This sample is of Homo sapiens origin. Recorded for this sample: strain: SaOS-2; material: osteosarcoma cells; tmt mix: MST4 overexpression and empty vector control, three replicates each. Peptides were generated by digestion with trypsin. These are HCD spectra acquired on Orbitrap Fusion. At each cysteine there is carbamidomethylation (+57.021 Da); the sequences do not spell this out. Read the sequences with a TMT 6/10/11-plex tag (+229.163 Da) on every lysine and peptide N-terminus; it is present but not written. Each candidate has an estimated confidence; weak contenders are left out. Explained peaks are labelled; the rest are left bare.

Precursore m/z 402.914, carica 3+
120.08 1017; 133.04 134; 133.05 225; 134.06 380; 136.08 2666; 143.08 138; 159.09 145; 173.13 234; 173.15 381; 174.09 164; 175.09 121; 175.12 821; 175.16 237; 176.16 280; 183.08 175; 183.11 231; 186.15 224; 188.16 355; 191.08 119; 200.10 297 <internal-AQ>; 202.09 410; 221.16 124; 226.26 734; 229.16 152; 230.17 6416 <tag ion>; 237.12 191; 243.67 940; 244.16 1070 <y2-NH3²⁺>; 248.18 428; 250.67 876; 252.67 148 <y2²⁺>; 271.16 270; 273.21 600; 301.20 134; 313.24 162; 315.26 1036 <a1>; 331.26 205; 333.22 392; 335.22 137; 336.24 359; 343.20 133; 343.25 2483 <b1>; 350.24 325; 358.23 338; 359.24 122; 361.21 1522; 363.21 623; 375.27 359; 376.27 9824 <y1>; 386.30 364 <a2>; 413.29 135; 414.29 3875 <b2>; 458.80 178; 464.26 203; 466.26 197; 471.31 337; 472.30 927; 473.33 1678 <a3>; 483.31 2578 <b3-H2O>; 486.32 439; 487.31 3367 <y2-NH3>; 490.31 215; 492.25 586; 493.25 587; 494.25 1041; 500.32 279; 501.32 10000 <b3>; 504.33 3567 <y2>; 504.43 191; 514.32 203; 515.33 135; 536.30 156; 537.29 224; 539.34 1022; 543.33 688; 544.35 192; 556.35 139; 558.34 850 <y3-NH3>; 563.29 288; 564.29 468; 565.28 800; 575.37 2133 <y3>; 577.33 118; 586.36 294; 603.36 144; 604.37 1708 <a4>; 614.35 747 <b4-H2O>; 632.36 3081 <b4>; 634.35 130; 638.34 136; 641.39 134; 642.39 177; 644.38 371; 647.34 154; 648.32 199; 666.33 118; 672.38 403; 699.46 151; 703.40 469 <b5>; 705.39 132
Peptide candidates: {"LASMAQK": "probable, 95%"}
Modified residues: only the fixed ones
Elemental formula: C47[13C]8H97N11[15N]2O14S
Calculated mass: 1205.7208 Da
Share of listed intensity explained: 65%
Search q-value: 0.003
Protein: Threonine--tRNA ligase, mitochondrial (TARS2, Q9BW92)
Taxon: Homo sapiens
Neutral mass: 1205.720 Da
Residues whose order the peaks leave open: none